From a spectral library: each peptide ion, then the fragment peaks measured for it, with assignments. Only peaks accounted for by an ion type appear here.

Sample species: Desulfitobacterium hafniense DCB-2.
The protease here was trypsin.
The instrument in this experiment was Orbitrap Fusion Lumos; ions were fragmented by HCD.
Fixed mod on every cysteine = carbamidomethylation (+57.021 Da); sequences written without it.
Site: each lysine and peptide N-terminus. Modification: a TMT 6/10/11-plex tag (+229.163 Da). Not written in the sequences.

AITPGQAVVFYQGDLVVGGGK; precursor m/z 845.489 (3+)
120.081 20 imm. F
136.076 26 imm. Y
230.172 46 tag ion
283.143 29 int. PGQ
292.131 18 int. YQ
301.116 16 int. QGD
301.209 19 b1+
311.141 16 int. FY
349.153 10 int. YQG
376.278 11 y1+
414.294 31 b2+
490.323 34 y3+
515.342 92 b3+
547.343 100 y4+
646.412 74 y5+
769.482 11 a6+
797.477 22 b6+
868.514 63 b7+
967.583 56 b8+
973.598 16 y8+
1030.619 23 y9+
1066.652 39 b9+
1067.655 40 b9+ isotope
1213.721 15 b10+
Confidence: 0.99